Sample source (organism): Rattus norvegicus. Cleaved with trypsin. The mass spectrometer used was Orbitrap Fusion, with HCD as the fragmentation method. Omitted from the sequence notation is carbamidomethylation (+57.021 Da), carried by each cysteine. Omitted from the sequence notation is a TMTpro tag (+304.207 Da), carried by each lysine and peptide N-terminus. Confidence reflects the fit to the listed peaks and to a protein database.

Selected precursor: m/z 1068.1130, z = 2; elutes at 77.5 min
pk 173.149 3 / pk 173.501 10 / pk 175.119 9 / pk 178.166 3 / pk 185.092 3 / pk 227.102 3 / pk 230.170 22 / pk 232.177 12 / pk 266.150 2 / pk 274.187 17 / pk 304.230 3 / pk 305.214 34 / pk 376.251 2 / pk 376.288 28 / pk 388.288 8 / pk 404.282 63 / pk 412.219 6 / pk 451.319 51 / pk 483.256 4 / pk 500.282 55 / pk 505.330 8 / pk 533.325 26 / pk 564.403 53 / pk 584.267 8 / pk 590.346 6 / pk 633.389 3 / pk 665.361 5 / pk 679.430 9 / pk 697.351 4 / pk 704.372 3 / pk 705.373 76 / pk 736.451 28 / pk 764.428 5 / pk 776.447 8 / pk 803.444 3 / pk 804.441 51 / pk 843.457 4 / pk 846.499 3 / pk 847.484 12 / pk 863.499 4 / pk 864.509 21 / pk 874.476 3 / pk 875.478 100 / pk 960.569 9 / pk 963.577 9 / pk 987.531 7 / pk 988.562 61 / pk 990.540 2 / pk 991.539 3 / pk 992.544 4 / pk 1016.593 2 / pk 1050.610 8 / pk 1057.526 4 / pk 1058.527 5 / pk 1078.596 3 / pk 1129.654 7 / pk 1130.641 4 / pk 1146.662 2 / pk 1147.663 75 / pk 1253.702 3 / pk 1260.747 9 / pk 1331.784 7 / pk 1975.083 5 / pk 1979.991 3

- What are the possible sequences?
  * VEGDVALPSVQGDLK - secure

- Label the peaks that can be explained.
  m/z 185.092: internal PS
m/z 305.214: cleaved tag
m/z 376.288: a1
m/z 404.282: b1
m/z 412.219: internal PSVQ
m/z 451.319: y1
m/z 505.330: a2
m/z 533.325: b2
m/z 564.403: y2
m/z 584.267: internal PSVQGD
m/z 590.346: b3
m/z 679.430: y3
m/z 705.373: b4
m/z 736.451: y4
m/z 776.447: a5
m/z 804.441: b5
m/z 846.499: y5-H2O
m/z 847.484: y5-NH3
m/z 864.509: y5
m/z 875.478: b6
m/z 960.569: a7
m/z 963.577: y6
m/z 988.562: b7
m/z 1050.610: y7
m/z 1129.654: y8-H2O
m/z 1130.641: y8-NH3
m/z 1147.663: y8
m/z 1253.702: b10-H2O
m/z 1260.747: y9
m/z 1331.784: y10
Another precursor seems to contribute: VTCVVVDISQNDPEVR [z=2] - y1 175.119, y2 274.187, y4 500.282, b3 665.361, b4 764.428, b5 863.499, y9 1057.526